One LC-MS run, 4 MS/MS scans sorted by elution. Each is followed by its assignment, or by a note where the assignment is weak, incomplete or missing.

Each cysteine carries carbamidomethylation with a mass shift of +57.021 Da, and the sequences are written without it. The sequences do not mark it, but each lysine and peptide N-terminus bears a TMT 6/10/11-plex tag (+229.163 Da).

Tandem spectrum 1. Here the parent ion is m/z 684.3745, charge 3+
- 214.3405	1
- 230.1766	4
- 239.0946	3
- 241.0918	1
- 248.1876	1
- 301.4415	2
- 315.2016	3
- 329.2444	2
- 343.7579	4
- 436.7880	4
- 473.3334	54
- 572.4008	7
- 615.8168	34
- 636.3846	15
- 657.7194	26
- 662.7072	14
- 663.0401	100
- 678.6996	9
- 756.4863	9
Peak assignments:
- y2 +PK, 473.3334
- y3 +V, 572.4008
- b1 +V, 329.2444
- b2(2+) +K, 343.7579
- b4(2+) +GE, 436.7880
- b6(2+) +Y[Phospho]D, 615.8168
- y5-CH4SO, 756.4863
- p-CH4SO(3+), 662.7072
- p-CH4SO(3+) isotope, 663.0401
Hits: {"VKGEY[Phospho]DM[Oxidation]TVPK as its M+1 isotope": "98%"}
Explained intensity: 78% | Backbone bonds with an ion: 6 of 10 | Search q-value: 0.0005

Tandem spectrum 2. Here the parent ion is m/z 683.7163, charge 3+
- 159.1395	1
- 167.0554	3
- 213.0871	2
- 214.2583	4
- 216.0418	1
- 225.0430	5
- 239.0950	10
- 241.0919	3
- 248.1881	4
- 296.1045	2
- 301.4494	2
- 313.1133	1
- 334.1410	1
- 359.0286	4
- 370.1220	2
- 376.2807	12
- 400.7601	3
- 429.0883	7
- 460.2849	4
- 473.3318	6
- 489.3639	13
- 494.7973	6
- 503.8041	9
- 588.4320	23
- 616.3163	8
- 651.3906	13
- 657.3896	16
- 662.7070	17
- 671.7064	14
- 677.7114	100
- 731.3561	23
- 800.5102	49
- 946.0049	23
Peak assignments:
- y1 +K, 376.2807
- y2 +L, 489.3639
- y3 +V, 588.4320
- y5 +PD, 800.5102
- y5(2+), 400.7601
- y8(2+) +TSY[Phospho], 616.3163
- b5(2+), 460.2849
- b6(2+) +S, 503.8041
- b9(2+) +Y[Phospho]PD, 731.3561
- b6-H2O(2+), 494.7973
- p-H2O(3+), 677.7114
- internal-PD, 213.0871
- imm(Y(ph)), 216.0418
Hits: {"KSSGTSY[Phospho]PDVLK": "85%", "KSSGTS[Phospho]YPDVLK": "10%"}
Localization is not certain.
Mass error: +5.2 ppm | Explained intensity: 65% | Backbone bonds with an ion: 7 of 11 | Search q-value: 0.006 | Peptide ends: one end was not made by the enzyme

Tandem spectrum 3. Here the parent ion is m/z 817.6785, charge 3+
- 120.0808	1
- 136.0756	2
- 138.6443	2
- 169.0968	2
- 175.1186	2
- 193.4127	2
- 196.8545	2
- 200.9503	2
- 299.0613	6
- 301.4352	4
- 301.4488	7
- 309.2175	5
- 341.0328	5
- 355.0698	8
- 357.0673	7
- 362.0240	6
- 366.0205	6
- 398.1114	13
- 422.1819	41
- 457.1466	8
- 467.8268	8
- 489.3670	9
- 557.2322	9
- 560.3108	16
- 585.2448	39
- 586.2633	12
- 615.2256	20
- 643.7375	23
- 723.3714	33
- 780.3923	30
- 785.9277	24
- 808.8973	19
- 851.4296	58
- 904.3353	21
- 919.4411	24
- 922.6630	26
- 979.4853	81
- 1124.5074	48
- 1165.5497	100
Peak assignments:
- y1 +R, 175.1186
- y3 +SC, 422.1819
- b3 +VCA, 560.3108
- b4 +Y, 723.3714
- b5 +G, 780.3923
- b6 +A, 851.4296
- b7 +Q, 979.4853
- b9 +GE, 1165.5497
- internal-GPY[Phospho], 398.1114
- imm(Y), 136.0756
Hits: {"VCAYGAQGEGPY[Phospho]SS[Phospho]LVSCR as its M+1 isotope": "45%", "VCAYGAQGEGPY[Phospho]S[Phospho]SLVSCR as its M+1 isotope": "35%", "VCAYGAQGEGPYS[Phospho]S[Phospho]LVSCR as its M+1 isotope": "5%"}
Localization is not certain.

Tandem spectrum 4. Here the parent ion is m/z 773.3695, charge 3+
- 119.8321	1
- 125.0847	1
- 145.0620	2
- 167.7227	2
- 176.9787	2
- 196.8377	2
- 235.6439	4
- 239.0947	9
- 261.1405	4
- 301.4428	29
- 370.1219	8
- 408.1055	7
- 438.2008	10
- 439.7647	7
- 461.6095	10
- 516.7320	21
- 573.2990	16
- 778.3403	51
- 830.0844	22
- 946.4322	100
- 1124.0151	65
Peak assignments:
- y5, 573.2990
- b4, 778.3403
- b6 +PA, 946.4322
Hits: {"GTY[Phospho]FPAILNPPPS[Phospho]PATER as its M+1 isotope": "60%", "another sequence or form": "40%"}

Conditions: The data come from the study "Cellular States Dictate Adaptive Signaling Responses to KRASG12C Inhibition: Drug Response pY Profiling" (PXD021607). The sample comes from Homo sapiens. Sample details: material: KRAS G12C lung cancer cell lines; genotype: KRAS G12C; extract: phosphotyrosine peptide enrichment (anti-pY-1000 and IMAC). The proteins had been digested by trypsin. Instrument for these spectra: Q Exactive.